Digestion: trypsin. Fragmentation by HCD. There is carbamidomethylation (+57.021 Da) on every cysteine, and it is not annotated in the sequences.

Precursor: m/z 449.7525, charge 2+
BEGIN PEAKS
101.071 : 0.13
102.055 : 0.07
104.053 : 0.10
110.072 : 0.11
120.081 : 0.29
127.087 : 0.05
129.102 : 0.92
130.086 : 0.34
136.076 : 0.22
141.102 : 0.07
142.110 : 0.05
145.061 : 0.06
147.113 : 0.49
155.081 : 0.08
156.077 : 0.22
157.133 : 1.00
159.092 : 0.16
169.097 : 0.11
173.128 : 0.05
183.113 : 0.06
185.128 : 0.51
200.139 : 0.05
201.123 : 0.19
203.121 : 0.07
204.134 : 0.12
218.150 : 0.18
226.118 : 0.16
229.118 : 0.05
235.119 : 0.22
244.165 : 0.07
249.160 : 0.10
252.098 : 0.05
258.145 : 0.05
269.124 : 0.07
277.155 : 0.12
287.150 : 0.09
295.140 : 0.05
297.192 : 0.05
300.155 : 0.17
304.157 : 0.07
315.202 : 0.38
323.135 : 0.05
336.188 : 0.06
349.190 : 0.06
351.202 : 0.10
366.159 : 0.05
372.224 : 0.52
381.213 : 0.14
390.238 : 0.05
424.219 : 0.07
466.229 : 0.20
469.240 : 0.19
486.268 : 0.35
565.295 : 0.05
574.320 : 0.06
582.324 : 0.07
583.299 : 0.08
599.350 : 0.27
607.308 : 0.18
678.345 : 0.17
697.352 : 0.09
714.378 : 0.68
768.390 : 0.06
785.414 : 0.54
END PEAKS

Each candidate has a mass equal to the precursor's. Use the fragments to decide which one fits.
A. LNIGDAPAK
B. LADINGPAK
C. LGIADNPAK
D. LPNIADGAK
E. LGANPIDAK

Which one? B, LADINGPAK.

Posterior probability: 99%
Assigned peaks: {"a2": 157.133, "y1-H2O": 129.102, "y7": 714.378, "y8": 785.414, "y4": 372.224, "b2": 185.128, "y1": 147.113, "y3": 315.202, "y5": 486.268, "y1-NH3": 130.086, "y6": 599.350, "y5-NH3": 469.240, "y2-NH3": 201.123, "y2": 218.150, "b3": 300.155, "internal GPA": 226.118, "internal PA": 169.097, "y7-NH3": 697.352, "internal GP": 155.081, "y6-NH3": 582.324, "internal PA-CO": 141.102, "internal NGP": 269.124, "y8-NH3": 768.390, "internal DI": 229.118, "y2-H2O": 200.139, "internal GP-CO": 127.087, "y3-H2O": 297.192}